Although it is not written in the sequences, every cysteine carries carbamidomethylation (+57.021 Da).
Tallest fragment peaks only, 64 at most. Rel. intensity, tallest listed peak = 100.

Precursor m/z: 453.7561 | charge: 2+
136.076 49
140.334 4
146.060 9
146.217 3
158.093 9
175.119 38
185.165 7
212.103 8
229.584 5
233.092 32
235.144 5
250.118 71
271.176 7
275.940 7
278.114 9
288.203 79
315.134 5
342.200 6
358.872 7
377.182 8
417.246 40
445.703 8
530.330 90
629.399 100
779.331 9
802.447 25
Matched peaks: 136.076 = Imm-Y | 158.093 = y1-NH3 | 175.119 = y1 | 250.118 = a2 | 271.176 = y2-NH3 | 278.114 = b2 | 288.203 = y2 | 342.200 = int. VIE | 377.182 = b3 | 417.246 = y3 | 530.330 = y4 | 629.399 = y5
Shortlist:
- NYVIELR (confidence 99%)
Explained intensity: 79%
Protein: Titin (Ttn, A2ASS6)
Precursor neutral mass: 905.498 Da
Cleavage: one end was not made by the enzyme
Residues whose order the peaks leave open: N1-Y2

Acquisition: The sample is from Mus musculus. The sample: material: soleus muscle fiber sarcoplasm, laser-microdissected; extract: tryptic digest. Proteolysis: trypsin. Spectrometer: Q Exactive.